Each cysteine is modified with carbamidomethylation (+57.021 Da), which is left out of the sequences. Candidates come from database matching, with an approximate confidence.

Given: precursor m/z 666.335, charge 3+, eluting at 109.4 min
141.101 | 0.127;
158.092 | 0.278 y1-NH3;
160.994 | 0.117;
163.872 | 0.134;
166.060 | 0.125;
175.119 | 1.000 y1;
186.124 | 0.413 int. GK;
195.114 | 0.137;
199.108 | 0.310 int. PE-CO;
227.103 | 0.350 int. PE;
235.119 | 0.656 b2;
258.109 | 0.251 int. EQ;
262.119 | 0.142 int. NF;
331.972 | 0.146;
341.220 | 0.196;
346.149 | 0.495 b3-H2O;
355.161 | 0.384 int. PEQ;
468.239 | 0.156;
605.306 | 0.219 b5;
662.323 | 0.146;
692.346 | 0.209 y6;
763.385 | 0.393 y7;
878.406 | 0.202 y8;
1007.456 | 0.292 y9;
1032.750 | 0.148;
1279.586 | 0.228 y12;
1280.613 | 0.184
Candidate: HPEQLISGKEDAANNFAR
P(correct): 90%
Modified residues: none
Calculated monoisotopic mass: 1995.9763 Da
Share of listed intensity explained: 78%
Bonds covered: 8 of 17
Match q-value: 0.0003
Neutral mass: 1995.983 Da

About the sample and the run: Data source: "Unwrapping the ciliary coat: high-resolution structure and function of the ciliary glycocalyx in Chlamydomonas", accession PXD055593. Species: Chlamydomonas reinhardtii. Isolated cilia lysed in Tris/SDS buffer with sonication, 60 µg protein digested with trypsin and desalted; nano-LC on a 50 cm C18 column, Q Exactive HF, in-source collision-induced dissociation MS/MS for N-glycopeptide identification. Conditions of this sample: strain: M32; genotype: wild type; material: isolated cilia. enzyme=trypsin. Recorded with HCD fragmentation (instrument: Q Exactive HF).